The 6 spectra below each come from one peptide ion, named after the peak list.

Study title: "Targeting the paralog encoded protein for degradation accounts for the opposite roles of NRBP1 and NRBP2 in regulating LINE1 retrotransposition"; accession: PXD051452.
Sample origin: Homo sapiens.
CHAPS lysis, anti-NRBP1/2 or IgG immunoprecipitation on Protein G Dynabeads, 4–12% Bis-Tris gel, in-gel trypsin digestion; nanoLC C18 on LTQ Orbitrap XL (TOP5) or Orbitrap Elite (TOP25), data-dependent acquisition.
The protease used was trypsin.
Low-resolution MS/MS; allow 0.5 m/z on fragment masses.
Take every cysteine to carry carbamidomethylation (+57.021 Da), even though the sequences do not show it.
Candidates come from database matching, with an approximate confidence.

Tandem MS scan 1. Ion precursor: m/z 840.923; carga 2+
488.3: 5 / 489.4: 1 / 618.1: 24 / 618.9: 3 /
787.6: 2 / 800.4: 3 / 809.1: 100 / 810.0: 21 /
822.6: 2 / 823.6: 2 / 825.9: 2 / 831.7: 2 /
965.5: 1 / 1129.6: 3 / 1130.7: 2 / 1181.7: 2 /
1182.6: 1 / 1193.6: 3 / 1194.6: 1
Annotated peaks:
y4: 488.3
y10^2+: 618.1
b10: 1193.6
y4 iso1: 489.4
b10 iso1: 1194.6
Top candidate: IM[+15.9949]ADIRAQYDELAR (0.90)
Calculated mass: 1679.8301 Da
Order taken from the database: I1-D4, I5-D10, E11-R14

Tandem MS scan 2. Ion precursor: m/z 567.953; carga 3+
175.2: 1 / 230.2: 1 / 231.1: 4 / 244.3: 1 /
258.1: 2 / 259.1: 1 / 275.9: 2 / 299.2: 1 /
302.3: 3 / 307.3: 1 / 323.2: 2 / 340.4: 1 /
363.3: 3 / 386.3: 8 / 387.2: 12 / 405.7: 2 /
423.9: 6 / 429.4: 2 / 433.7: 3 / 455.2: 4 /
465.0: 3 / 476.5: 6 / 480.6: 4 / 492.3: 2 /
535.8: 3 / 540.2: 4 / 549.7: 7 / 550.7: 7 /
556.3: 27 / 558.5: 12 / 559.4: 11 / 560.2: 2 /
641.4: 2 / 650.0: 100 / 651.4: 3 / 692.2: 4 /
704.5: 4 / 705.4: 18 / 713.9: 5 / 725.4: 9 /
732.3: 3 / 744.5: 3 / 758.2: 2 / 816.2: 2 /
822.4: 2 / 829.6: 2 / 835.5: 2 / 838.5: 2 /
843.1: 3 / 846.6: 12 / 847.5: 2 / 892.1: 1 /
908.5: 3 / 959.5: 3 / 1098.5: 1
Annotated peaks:
y4^2+: 302.3
y5 +E: 732.3
y6 +N: 846.6
y6^2+: 423.9
y7 +I: 959.5
y7^2+: 480.6
y10^2+ +PNQ: 650.0
y10^3+: 433.7
y11^2+ +Q: 713.9
b3-H2O: 386.3
b3-NH3: 387.2
b6-H2O: 725.4
y6 iso1: 847.5
Top candidate: QFQPNQINENWKR (0.99)
Calculated mass: 1700.8383 Da
Order taken from the database: Q1-F2, P4-Q6, N10-R13

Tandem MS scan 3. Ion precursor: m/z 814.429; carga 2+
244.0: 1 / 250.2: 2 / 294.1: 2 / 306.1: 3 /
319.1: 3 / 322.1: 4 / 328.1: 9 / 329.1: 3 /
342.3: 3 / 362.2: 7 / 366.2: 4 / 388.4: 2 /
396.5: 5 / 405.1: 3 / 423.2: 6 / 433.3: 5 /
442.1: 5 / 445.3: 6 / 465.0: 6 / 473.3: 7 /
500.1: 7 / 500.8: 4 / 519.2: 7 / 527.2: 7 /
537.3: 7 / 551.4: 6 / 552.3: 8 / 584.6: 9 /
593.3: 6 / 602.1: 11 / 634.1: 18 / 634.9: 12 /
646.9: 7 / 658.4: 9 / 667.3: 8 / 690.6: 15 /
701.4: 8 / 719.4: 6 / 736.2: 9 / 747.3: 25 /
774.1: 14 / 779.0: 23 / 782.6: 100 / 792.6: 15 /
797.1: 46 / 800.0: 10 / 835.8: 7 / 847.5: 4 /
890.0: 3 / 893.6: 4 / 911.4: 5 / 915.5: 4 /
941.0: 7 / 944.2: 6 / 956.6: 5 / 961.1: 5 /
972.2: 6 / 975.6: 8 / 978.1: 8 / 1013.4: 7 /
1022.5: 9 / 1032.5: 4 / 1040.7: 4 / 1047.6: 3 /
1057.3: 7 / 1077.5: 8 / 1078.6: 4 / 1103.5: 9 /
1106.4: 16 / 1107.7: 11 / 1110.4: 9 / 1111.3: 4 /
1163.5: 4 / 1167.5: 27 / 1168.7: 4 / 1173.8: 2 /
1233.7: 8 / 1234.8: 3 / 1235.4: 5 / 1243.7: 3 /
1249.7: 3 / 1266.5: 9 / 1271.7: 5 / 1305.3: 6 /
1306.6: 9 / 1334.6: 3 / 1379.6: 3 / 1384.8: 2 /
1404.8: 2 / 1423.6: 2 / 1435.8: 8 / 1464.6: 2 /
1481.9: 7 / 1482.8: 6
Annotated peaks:
y2 +FK: 294.1
y3 +E: 423.2
y4 +K: 551.4
y7 +M[+15.9949]NV: 911.4
y9 +AQ: 1110.4
y10 +G: 1167.5
y10^2+: 584.6
y11 +V: 1266.5
y11^2+: 634.1
y12 +I: 1379.6
y12^2+: 690.6
b3 +TFI: 362.2
b9: 978.1
b10 +V: 1077.5
b12 +KE: 1334.6
y3-H2O: 405.1
y6-NH3: 747.3
y8-NH3: 1022.5
b5-H2O: 500.1
b13-NH3: 1464.6
a4: 433.3
a12: 1306.6
b10 iso1: 1078.6
y9 iso1: 1111.3
y10 iso1: 1168.7
Top candidate: TFIVGAQM[+15.9949]NVKEFK (0.99)
Calculated mass: 1626.8440 Da
Order taken from the database: T1-F2, A6-Q7, M8-N9, F13-K14

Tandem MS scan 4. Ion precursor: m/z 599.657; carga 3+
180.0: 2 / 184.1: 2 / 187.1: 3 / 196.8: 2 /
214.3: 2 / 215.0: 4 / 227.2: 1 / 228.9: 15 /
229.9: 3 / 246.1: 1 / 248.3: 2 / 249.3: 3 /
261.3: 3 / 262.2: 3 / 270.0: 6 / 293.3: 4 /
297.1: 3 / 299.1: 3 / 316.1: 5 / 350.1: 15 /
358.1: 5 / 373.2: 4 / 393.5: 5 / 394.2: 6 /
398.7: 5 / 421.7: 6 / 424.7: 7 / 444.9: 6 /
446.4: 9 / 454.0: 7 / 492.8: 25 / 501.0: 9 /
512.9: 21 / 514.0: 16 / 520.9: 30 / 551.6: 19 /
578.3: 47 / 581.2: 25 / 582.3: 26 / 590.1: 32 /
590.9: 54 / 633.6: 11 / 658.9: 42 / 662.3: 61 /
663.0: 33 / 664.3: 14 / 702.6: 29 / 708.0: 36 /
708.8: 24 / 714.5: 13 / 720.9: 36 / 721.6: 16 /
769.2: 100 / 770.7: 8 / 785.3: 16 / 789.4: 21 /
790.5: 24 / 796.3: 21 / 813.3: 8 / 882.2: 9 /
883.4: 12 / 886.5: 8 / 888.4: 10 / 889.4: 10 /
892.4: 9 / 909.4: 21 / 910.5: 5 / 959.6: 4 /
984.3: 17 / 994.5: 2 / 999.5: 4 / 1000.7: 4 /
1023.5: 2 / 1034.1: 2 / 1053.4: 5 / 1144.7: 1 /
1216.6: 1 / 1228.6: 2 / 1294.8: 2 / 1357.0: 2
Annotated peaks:
y7: 789.4
y8 +V: 888.4
y8^2+: 444.9
y9^2+ +L: 501.0
y11 +NL: 1228.6
y13^2+ +PD: 720.9
y14^2+ +K: 785.3
b2 +DL: 228.9
b7: 796.3
b7^2+: 398.7
b8 +L: 909.4
b14^2+: 769.2
b8-NH3: 892.4
b8-H2O^2+: 446.4
y9-NH3^2+ or y9-H2O^2+: 492.8
b11-H2O^2+ or b11-NH3^2+: 590.1
b8 iso1: 910.5
Top candidate: DLKPDNLLVTSM[+15.9949]GHIK (0.99)
Calculated mass: 1795.9502 Da
Order taken from the database: D1-L2, P4-D5, N6-L7, T10-H14, I15-K16

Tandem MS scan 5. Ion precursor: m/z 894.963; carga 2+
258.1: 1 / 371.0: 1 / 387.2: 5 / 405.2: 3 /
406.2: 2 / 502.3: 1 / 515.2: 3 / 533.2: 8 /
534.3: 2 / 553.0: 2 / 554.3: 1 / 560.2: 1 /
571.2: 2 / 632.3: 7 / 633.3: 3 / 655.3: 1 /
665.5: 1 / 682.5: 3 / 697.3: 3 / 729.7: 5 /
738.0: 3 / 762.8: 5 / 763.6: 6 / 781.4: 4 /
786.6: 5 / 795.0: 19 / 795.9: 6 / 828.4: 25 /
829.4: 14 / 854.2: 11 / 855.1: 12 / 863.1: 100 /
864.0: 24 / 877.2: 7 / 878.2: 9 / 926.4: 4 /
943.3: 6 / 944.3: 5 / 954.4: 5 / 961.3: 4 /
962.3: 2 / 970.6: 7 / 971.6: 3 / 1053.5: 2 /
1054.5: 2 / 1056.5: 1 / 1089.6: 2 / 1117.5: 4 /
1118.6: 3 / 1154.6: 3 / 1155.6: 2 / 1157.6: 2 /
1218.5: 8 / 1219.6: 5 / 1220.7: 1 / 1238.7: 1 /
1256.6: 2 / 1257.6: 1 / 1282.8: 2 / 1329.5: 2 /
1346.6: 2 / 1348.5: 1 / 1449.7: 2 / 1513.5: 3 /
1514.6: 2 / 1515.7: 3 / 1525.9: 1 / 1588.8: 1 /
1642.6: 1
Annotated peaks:
y3 +EEK: 405.2
y4 +K: 533.2
y5 +V: 632.3
y7 +PV: 828.4
y9 +AA: 970.6
y10 +M[+15.9949]: 1117.5
y11 +T: 1218.5
y13^2+ +QQ: 738.0
y14^2+ +N: 795.0
b5: 571.2
b9: 961.3
b12 +PVV: 1256.6
y3-H2O: 387.2
y4-H2O: 515.2
b6-NH3: 655.3
b9-H2O: 943.3
y4 iso1: 534.3
y5 iso1: 633.3
y7 iso1: 829.4
b9 iso1: 962.3
y9 iso1: 971.6
y10 iso1: 1118.6
y11 iso1: 1219.6
b12 iso1: 1257.6
Top candidate: TVNQQTM[+15.9949]AAPVVKEEK (0.99)
Calculated mass: 1787.9087 Da
Order taken from the database: T1-V2, P10-V11, E14-K16

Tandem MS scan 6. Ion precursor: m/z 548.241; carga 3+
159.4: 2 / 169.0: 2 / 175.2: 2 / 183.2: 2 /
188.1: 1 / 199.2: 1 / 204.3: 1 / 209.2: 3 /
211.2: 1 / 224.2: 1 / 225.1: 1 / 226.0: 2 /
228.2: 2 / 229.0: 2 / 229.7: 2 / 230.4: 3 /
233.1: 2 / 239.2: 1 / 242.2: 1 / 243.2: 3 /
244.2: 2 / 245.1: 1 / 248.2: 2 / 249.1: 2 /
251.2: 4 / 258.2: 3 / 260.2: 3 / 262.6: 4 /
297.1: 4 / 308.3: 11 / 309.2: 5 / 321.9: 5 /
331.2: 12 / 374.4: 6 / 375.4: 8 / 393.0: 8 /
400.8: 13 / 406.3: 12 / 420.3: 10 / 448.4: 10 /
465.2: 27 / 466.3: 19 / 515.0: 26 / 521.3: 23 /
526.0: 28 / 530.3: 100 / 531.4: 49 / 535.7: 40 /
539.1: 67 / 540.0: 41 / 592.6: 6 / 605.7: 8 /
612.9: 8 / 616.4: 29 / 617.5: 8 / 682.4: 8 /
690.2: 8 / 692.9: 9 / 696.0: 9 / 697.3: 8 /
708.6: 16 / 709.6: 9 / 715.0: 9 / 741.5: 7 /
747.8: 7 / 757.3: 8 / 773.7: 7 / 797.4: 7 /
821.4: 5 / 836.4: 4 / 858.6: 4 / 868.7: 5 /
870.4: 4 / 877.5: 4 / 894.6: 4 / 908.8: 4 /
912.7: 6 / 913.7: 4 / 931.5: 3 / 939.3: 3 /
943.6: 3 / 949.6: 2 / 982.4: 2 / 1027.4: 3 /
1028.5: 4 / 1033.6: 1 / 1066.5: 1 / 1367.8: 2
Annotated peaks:
y4: 406.3
y5^2+ +L: 260.2
y6 +P: 616.4
y8 +LE: 858.6
b8: 1027.4
y3-H2O: 331.2
y13-H3PO4^2+: 692.9
b7-H3PO4^2+: 400.8
b8-H3PO4^2+: 465.2
b12-H2O^2+: 682.4
a6: 757.3
y6 iso1: 617.5
Top candidate: CRS[+79.9663]PGM[+15.9949]LEPLGSSR (0.95)
Calculated mass: 1641.7004 Da
Order taken from the database: C1-M6, L7-E8, G11-R14